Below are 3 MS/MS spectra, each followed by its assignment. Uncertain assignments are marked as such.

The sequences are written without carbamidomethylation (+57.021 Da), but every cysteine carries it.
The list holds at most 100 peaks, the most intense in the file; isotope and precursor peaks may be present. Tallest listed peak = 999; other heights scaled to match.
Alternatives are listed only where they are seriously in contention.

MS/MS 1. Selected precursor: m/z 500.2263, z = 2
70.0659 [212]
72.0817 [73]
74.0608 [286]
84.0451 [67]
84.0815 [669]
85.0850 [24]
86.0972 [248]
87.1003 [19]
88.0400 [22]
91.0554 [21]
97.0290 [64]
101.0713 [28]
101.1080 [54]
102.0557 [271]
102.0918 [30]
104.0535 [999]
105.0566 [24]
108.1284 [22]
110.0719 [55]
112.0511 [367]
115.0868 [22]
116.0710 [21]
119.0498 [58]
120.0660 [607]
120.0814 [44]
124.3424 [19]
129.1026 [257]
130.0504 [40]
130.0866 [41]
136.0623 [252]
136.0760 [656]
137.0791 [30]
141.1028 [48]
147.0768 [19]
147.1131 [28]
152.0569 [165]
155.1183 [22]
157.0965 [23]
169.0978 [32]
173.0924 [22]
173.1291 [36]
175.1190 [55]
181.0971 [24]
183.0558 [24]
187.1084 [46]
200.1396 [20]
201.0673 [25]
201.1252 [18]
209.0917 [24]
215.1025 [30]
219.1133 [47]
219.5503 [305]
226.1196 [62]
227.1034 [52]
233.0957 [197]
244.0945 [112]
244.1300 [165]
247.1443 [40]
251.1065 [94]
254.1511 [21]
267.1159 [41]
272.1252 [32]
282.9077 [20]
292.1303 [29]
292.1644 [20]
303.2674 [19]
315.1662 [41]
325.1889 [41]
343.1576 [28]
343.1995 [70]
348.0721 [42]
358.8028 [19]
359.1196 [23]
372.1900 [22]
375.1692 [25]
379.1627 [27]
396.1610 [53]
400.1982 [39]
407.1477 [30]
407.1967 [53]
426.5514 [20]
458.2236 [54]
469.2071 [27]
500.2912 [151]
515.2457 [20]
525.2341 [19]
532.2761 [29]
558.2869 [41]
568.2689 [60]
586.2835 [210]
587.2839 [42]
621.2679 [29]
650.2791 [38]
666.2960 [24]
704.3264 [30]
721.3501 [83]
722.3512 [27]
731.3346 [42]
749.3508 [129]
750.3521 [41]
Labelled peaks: 120.07 = y1; 251.11 = y2; 244.13 = b2; 343.20 = b3; 458.22 = b4; 515.25 = b5; 586.28 = b6; 749.35 = b7; 102.06 = y1-H2O; 233.10 = y2-H2O; 396.16 = y3-H2O; 226.12 = b2-H2O; 227.10 = b2-NH3; 325.19 = b3-H2O; 568.27 = b6-H2O; 731.33 = b7-H2O; 101.11 = a1; 558.29 = a6; 721.35 = a7; 187.11 = int(DV-CO); 215.10 = int(DV); 244.09 = int(DGA); 272.13 = int(VDG); 292.13 = int(GAY); 72.08 = imm V; 74.06 = imm T; 84.08 = imm K-NH3; 88.04 = imm D; 104.05 = imm M; 136.08 = imm Y; 85.09 = imm K-NH3 iso1; 105.06 = imm M iso1; 137.08 = imm Y iso1; 587.28 = b6 iso1; 722.35 = a7 iso1; 750.35 = b7 iso1
Interpretation: KDVDGAYMT
Estimated probability: 0.99
Matched intensity: 60%; Cleavages seen: 7 of 8; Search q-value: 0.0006; Cleavage: one end was not made by the enzyme; Residues the ladder does not order: K1-D2

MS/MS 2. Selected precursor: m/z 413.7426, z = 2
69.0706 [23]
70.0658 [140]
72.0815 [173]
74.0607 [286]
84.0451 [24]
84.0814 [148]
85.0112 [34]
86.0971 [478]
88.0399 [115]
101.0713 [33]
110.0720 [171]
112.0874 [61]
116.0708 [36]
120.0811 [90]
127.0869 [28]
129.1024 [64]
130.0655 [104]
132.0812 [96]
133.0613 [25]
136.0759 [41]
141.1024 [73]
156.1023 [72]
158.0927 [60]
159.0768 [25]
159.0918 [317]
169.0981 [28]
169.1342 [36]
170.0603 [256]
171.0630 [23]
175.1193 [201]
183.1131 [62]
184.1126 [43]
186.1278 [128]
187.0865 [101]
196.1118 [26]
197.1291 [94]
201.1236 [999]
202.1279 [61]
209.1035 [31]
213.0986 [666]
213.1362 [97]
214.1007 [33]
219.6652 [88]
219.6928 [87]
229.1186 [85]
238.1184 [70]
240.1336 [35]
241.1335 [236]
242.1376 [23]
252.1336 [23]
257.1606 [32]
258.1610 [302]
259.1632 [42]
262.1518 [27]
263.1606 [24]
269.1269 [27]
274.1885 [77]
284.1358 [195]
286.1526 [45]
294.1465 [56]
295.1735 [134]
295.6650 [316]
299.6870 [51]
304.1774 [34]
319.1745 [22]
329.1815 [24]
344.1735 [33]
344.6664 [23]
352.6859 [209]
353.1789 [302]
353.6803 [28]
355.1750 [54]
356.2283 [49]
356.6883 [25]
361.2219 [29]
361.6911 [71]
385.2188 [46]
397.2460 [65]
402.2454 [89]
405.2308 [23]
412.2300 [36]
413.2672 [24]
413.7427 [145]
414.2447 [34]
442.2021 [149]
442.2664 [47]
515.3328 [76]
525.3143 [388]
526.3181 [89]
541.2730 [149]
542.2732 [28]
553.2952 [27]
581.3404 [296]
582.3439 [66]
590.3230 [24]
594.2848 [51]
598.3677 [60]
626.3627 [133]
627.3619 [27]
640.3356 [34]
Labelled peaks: no ion series assigned
Interpretation: no confident match

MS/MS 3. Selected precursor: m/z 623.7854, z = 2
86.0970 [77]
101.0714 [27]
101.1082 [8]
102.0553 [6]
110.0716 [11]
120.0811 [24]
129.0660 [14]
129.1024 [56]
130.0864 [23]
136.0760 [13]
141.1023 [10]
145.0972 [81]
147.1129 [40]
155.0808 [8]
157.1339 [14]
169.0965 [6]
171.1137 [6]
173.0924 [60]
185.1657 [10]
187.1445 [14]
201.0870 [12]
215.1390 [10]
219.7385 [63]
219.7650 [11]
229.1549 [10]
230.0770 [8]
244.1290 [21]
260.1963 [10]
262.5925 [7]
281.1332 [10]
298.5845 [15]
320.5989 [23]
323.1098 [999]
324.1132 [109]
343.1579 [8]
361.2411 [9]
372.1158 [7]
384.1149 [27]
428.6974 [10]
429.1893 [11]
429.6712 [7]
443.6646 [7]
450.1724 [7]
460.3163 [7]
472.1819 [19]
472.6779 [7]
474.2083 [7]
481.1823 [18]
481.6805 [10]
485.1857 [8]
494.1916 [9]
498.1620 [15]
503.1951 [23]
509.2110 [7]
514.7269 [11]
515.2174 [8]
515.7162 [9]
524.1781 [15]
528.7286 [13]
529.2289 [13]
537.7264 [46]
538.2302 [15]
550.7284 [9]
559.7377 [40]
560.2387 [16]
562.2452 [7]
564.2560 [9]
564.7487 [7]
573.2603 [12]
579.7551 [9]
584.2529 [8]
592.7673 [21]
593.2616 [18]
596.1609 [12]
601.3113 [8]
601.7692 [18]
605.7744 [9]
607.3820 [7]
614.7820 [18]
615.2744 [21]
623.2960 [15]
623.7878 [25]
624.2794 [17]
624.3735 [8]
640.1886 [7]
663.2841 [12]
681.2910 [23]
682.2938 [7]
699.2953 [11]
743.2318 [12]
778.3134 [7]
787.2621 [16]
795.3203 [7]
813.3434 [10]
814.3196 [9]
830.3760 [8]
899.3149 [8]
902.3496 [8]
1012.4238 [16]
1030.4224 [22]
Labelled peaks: 147.11 = y1; 260.20 = y2; 361.24 = y3; 460.32 = y4; 607.38 = y5; 573.26 = y10^2+; 173.09 = b2; 244.13 = b3; 640.19 = b6; 787.26 = b7; 129.10 = y1-H2O; 130.09 = y1-NH3; 529.23 = y9-NH3^2+; 564.26 = y10-H2O^2+; 564.75 = y10-NH3^2+; 155.08 = b2-H2O; 145.10 = a2; 614.78 = precursor-H2O^2+; 615.27 = precursor-NH3^2+; 623.79 = precursor^2+; 86.10 = imm L/I; 101.11 = imm K; 120.08 = imm F
Interpretation: TAAENDFVTLK + a calcium ion in place of two protons (+37.947 Da) (site open)
Estimated probability: 0.75

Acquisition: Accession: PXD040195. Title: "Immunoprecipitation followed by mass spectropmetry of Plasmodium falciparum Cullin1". Sampled organism(s): Plasmodium falciparum 3D7. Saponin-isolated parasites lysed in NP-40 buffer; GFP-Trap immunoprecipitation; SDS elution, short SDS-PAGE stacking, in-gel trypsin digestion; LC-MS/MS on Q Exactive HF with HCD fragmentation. Peptides were generated by digestion with trypsin. Spectra were recorded on Q Exactive HF using HCD fragmentation.